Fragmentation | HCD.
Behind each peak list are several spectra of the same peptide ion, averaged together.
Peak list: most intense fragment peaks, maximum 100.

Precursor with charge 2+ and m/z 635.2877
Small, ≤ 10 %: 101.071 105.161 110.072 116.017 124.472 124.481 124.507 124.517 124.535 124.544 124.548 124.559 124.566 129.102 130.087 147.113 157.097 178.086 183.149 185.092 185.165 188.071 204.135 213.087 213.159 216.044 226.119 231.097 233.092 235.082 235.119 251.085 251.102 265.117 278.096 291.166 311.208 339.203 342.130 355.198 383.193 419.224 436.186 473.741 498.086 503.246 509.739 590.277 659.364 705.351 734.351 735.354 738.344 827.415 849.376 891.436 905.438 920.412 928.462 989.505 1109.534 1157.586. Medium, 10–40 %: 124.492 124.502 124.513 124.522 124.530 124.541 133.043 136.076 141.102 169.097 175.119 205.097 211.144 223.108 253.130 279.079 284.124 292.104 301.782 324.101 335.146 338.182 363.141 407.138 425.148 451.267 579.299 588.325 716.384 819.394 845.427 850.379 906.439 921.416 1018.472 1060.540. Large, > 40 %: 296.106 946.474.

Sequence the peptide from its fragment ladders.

The precursor at m/z 635.2877, charge 2+, has a neutral mass of 1268.561 Da.

y series, read from the C-terminus, beginning at water plus a proton (19.018):
y1 175.119: +156.101 = R
y2 338.182: +163.063 = Y
y3 451.267: +113.085 = L/I
y4 588.325: +137.058 = H
y5 659.364: +71.039 = A
y6 716.384: +57.020 = G
y7 845.427: +129.043 = E
y8 946.474: +101.047 = T
y9 1109.534: +163.060 = Y
The whole peptide (MH+) lies 160.03 above the last y ion, matching possibly C + G (order not shown)

b series | from N-terminus | start H+ (1.007):
b ion 324.101: +323.094 = a gap, not read here
b ion 425.148: +101.047 = T

What the steps support is <gap 160.03>YTEGAHLYR; they leave the rest open. L is written for L/I.

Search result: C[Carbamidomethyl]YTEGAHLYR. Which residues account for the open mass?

C[Carbamidomethyl] weighs 160.031, for the gap of 160.03.
Calculated mass 1268.561 Da; observed 1268.561 Da.

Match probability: 99%
Annotated peaks: 110.072 -> immonium H | 133.043 -> a1 | 136.076 -> immonium Y | 175.119 -> y1 | 296.106 -> a2 | 324.101 -> b2 | 338.182 -> y2 | 407.138 -> b3-H2O | 425.148 -> b3 | 451.267 -> y3 | 473.741 -> y8(2+) | 588.325 -> y4 | 659.364 -> y5 | 716.384 -> y6 | 827.415 -> y7-H2O | 845.427 -> y7 | 928.462 -> y8-H2O | 946.474 -> y8 | 1109.534 -> y9